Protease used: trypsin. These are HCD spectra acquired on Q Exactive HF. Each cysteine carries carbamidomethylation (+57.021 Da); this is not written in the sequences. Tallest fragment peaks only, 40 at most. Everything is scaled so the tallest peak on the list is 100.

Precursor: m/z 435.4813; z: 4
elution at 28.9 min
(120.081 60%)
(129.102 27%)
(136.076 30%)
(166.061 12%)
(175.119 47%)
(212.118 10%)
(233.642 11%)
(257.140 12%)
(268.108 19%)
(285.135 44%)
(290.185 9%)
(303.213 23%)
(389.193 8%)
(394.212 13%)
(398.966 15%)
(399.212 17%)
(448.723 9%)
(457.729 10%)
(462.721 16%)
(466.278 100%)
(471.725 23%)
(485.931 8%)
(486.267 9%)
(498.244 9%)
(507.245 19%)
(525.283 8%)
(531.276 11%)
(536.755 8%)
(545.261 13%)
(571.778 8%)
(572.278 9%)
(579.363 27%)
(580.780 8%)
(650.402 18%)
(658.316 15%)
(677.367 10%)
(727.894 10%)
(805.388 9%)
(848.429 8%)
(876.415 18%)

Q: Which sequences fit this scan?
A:
* FHTSRPESFAIYKR: 99%

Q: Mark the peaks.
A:
175.119: y1
303.213: y2
466.278: y3
233.642: y3(2+)
579.363: y4
290.185: y4(2+)
650.402: y5
677.367: y11(2+)
727.894: y12(2+)
285.135: b2
471.725: b8(2+)
545.261: b9(2+)
580.780: b10(2+)
462.721: b8-H2O(2+)
571.778: b10-H2O(2+)
257.140: a2
120.081: F immonium
136.076: Y immonium
572.278: b10-H2O(2+) M+1

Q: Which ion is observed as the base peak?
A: m/z 466.278 = y3; the last 3 residues (YKR), charge 1+.